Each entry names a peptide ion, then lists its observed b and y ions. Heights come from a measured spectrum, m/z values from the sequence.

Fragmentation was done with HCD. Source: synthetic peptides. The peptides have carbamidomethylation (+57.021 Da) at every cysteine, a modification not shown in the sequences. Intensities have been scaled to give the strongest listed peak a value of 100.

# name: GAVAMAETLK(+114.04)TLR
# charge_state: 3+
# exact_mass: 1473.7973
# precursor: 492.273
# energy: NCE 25
m/z,RelativeIntensity,Annotation
129.066,13,b(2)
175.119,16,y(1)
228.134,35,b(3)
288.203,8,y(2)
299.171,9,b(4)
316.198,7,y(4) 2+
372.740,8,y(5) 2+
389.251,28,y(3)
423.264,10,y(6) 2+
487.785,9,y(7) 2+
523.304,44,y(8) 2+
588.824,61,y(9) 2+
624.342,100,y(10) 2+
673.877,27,y(11) 2+
744.473,21,y(5)
845.520,34,y(6)
974.563,21,y(7)
1045.600,29,y(8)
//

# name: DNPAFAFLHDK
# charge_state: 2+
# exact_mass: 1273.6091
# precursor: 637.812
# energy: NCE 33
m/z,RelativeIntensity,Annotation
147.113,5,y(1)
230.077,54,b(2)
262.140,16,y(2)
327.130,22,b(3)
398.167,20,b(4)
399.199,45,y(3)
439.232,5,y(7) 2+
474.751,4,y(8) 2+
512.283,22,y(4)
523.277,97,y(9) 2+
545.235,4,b(5)
580.298,2,y(10) 2+
659.351,34,y(5)
730.388,62,y(6)
877.457,100,y(7)
948.494,45,y(8)
1045.547,47,y(9)
//

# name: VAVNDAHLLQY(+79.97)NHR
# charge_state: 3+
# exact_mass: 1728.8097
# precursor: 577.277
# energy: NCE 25
m/z,RelativeIntensity,Annotation
171.113,21,b(2)
175.119,1,y(1)
270.181,1,b(3)
312.178,1,y(2)
455.700,1,y(6) 2+
580.772,4,y(8) 2+
616.290,8,y(9) 2+
669.250,1,y(4)
673.804,8,y(10) 2+
730.825,49,y(11) 2+
780.359,100,y(12) 2+
797.309,3,y(5)
815.878,58,y(13) 2+
910.393,5,y(6)
1023.477,3,y(7)
//

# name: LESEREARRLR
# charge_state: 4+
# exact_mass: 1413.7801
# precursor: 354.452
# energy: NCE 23
m/z,RelativeIntensity,Annotation
224.486,4,y(5) 3+
243.134,2,b(2)
319.534,2,y(7) 3+
336.225,5,y(5) 2+
391.558,37,y(9) 3+
434.573,100,y(10) 3+
744.352,1,b(6)
//

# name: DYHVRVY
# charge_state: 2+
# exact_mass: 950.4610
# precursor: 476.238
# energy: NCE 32
m/z,RelativeIntensity,Annotation
182.081,78,y(1)
279.098,6,b(2)
281.150,4,y(2)
336.167,15,b(5) 2+
337.193,100,y(5) 2+
385.701,4,b(6) 2+
416.156,18,b(3)
418.724,17,y(6) 2+
437.251,26,y(3)
515.225,2,b(4)
536.319,81,y(4)
673.378,60,y(5)
836.441,4,y(6)
//

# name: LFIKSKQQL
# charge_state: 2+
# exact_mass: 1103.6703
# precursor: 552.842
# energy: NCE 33
m/z,RelativeIntensity,Annotation
132.102,34,y(1)
260.160,12,y(2)
261.160,100,b(2)
366.224,21,y(6) 2+
374.244,5,b(3)
388.219,6,y(3)
422.766,25,y(7) 2+
423.266,9,b(7) 2+
496.300,35,y(8) 2+
516.314,13,y(4)
603.346,48,y(5)
731.441,91,y(6)
844.525,73,y(7)
845.524,33,b(7)
991.594,18,y(8)
//

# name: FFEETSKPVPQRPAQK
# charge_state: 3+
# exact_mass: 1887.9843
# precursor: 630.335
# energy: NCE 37
m/z,RelativeIntensity,Annotation
147.113,8,y(1)
275.171,1,y(2)
295.144,23,b(2)
412.741,16,y(7) 2+
424.187,6,b(3)
443.261,8,y(4)
510.801,7,y(9) 2+
553.229,2,b(4)
574.849,6,y(10) 2+
599.362,4,y(5)
618.365,2,y(11) 2+
668.888,6,y(12) 2+
727.421,4,y(6)
733.410,7,y(13) 2+
797.931,8,y(14) 2+
824.474,74,y(7)
871.465,4,y(15) 2+
871.947,4,b(15) 2+
923.542,5,y(8)
1020.595,100,y(9)
1148.690,3,y(10)
1235.722,4,y(11)
1336.770,1,y(12)
//

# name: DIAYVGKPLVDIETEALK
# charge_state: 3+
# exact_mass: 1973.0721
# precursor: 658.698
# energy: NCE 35
m/z,RelativeIntensity,Annotation
147.113,11,y(1)
229.118,100,b(2)
260.197,8,y(2)
300.155,42,b(3)
331.234,6,y(3)
463.219,6,b(4)
561.324,8,y(5)
614.345,14,y(11) 2+
678.393,3,y(12) 2+
690.367,8,y(6)
706.903,6,y(13) 2+
756.438,6,y(14) 2+
803.451,6,y(7)
837.969,6,y(15) 2+
873.488,8,y(16) 2+
918.478,8,y(8)
1017.546,6,y(9)
1227.683,8,y(11)
//

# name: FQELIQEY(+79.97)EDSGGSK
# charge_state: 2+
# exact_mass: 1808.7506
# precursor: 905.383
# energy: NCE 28
m/z,RelativeIntensity,Annotation
234.145,4,y(2)
276.134,92,b(2)
348.188,16,y(4)
405.177,100,b(3)
435.220,25,y(5)
518.261,77,b(4)
550.247,18,y(6)
631.345,10,b(5)
922.319,41,y(8)
1051.362,46,y(9)
1179.420,19,y(10)
1292.504,64,y(11)
1405.588,33,y(12)
1534.631,22,y(13)
//

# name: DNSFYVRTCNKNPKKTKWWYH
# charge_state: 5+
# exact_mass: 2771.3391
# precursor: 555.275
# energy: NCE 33
m/z,RelativeIntensity,Annotation
156.077,100,y(1)
230.077,23,b(2)
317.109,4,b(3)
319.140,14,y(2)
346.153,2,y(4) 2+
410.200,2,y(5) 2+
425.233,5,y(9) 3+
460.724,3,y(6) 2+
463.247,3,y(10) 3+
505.219,6,y(3)
505.945,2,y(11) 3+
524.772,3,y(7) 2+
588.819,3,y(8) 2+
597.303,1,y(13) 3+
637.346,20,y(9) 2+
683.020,2,y(15) 3+
691.299,6,y(4)
694.367,5,y(10) 2+
716.042,7,y(16) 3+
758.415,1,y(11) 2+
770.397,19,y(17) 3+
819.420,4,y(18) 3+
920.441,3,y(6)
1048.536,2,y(7)
//

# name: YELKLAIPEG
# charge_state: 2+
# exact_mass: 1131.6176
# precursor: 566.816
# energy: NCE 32
m/z,RelativeIntensity,Annotation
205.082,7,y(2)
293.113,22,b(2)
302.135,100,y(3)
406.197,4,b(3)
534.292,4,b(4)
647.376,8,b(5)
718.413,34,b(6)
831.497,39,b(7)
840.519,4,y(8)
//

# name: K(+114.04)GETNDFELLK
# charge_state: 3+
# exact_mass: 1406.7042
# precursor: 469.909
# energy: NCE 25
m/z,RelativeIntensity,Annotation
147.113,49,y(1)
215.108,4,b(3) 2+
260.197,28,y(2)
300.167,17,b(2)
322.654,8,b(5) 2+
325.200,18,y(5) 2+
373.281,44,y(3)
380.167,15,b(6) 2+
382.713,10,y(6) 2+
429.209,39,b(3)
502.324,100,y(4)
530.257,25,b(4)
644.300,25,b(5)
649.392,70,y(5)
759.327,49,b(6)
764.419,68,y(6)
878.462,16,y(7)
979.509,7,y(8)
1035.438,7,b(8)
//

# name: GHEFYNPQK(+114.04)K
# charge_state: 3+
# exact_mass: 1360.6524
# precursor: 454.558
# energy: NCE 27
m/z,RelativeIntensity,Annotation
147.113,8,y(1)
195.088,62,b(2)
307.685,92,y(4) 2+
317.635,3,b(5) 2+
324.130,58,b(3)
364.706,2,y(5) 2+
374.656,4,b(6) 2+
389.251,29,y(2)
423.182,2,b(7) 2+
471.199,98,b(4)
517.309,8,y(3)
614.362,100,y(4)
634.262,100,b(5)
652.823,19,y(9) 2+
728.405,7,y(5)
748.305,59,b(6)
845.358,2,b(7)
973.416,8,b(8)
//

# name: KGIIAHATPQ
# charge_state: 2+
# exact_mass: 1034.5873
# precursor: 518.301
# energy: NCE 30
m/z,RelativeIntensity,Annotation
147.076,32,y(1)
186.124,6,b(2)
244.129,100,y(2)
299.208,3,b(3)
310.698,3,b(6) 2+
345.177,7,y(3)
396.740,6,b(8) 2+
445.266,4,b(9) 2+
483.329,3,b(5)
553.273,3,y(5)
620.388,5,b(6)
624.310,4,y(6)
691.425,9,b(7)
792.473,42,b(8)
850.478,5,y(8)
907.500,4,y(9)
//